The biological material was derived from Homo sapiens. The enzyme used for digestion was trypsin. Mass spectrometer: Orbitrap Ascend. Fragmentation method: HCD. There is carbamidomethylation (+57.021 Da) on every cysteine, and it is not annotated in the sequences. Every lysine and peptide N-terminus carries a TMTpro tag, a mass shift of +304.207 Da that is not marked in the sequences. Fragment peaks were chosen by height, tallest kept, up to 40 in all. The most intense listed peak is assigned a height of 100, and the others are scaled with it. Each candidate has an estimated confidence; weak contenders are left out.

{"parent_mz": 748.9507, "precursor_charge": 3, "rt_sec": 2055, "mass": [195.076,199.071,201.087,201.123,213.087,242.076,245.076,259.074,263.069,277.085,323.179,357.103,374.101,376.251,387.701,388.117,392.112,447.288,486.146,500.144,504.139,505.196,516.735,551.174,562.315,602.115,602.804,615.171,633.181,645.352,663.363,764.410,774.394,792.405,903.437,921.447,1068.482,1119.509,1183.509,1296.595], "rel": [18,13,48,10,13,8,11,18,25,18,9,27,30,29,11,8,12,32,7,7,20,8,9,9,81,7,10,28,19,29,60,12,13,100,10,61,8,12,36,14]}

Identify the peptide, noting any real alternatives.
1. AADTEEM(+15.99)DIEM(+15.99)DS(+79.97)GDEA (firm)

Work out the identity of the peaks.
ion	m/z
y2-H2O	201.087
internal DE	245.076
internal EM(+15.99)-H2O	259.074
internal M(+15.99)D	263.069
internal EM(+15.99)	277.085
internal EM(+15.99)D-H2O	374.101
b1	376.251
internal EM(+15.99)D	392.112
b2	447.288
internal EM(+15.99)DI	505.196
b3	562.315
b4-H2O	645.352
b4	663.363
a5	764.410
b5-H2O	774.394
b5	792.405
b6-H2O	903.437
b6	921.447
b7	1068.482
b8-CH4SO	1119.509
b8	1183.509
b9	1296.595

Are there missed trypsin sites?
Zero missed sites.

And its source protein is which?
Methyl-CpG-binding domain protein 2 (MBD2, Q9UBB5), residues 395 to 411.